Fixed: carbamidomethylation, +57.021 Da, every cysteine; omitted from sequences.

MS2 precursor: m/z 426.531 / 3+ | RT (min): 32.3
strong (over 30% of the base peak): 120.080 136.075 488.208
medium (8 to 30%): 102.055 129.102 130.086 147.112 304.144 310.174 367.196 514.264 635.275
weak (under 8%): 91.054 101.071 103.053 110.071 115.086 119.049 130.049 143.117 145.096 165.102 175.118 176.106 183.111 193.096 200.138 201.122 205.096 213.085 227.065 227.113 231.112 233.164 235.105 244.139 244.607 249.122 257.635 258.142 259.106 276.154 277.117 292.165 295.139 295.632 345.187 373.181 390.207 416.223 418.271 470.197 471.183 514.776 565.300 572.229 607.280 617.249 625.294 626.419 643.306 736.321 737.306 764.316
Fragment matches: {"102.055": "Imm-E", "120.080": "Imm-F", "129.102": "y1-H2O+", "130.086": "y1-NH3+", "136.075": "Imm-Y", "147.112": "y1+", "205.096": "int. FG", "227.113": "b2-NH3+", "244.139": "b2+", "244.607": "b4++", "249.122": "y4-NH3++", "257.635": "y4++", "259.106": "int. FE-H2O", "277.117": "int. FE", "292.165": "y2-H2O+", "310.174": "y2+", "345.187": "a3+", "367.196": "y3+", "373.181": "b3+", "470.197": "b4-H2O+", "471.183": "b4-NH3+", "488.208": "b4+", "514.264": "y4+", "607.280": "a5+", "625.294": "y5-H2O+", "635.275": "b5+", "643.306": "y5+", "736.321": "a6+", "764.316": "b6+"}
Putative peptide: SREDFEFGYK, very strong, 99%
PTMs: none
Formula: C58H80N14O19
Calculated monoisotopic mass: 1276.5724 Da
Species: Phaeodactylum tricornutum
Stretches of unproven order: S1-R2

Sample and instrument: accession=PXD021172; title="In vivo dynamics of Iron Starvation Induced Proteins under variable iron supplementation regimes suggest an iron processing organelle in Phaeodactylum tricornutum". Sample source (organism): Phaeodactylum tricornutum. Sample conditions: material: cells. Digestion enzyme: trypsin. Measured on Q Exactive Plus.